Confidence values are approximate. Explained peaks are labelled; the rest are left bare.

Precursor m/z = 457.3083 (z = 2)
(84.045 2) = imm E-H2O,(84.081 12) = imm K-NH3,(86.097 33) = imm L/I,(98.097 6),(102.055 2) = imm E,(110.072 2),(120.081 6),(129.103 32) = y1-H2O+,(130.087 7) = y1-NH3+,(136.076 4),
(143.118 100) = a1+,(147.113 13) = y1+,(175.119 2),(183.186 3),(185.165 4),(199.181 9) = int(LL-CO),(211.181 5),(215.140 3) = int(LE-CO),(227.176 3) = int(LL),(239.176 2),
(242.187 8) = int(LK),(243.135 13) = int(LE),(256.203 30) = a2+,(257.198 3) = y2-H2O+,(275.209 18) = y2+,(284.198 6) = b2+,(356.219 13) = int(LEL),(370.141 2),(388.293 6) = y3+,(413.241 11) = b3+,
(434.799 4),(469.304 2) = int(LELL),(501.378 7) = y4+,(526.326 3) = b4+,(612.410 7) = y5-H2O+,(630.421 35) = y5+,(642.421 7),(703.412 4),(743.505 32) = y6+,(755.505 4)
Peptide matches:
1. (+42.01)-KLELLKK, high, 99%
Error: +1.4 ppm
Bonds covered: 6 of 6
Neutral mass: 912.602 Da
Order not fixed by the main ion series: none

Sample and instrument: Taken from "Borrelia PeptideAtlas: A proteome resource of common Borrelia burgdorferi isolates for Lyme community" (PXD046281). Species sampled: Borreliella burgdorferi.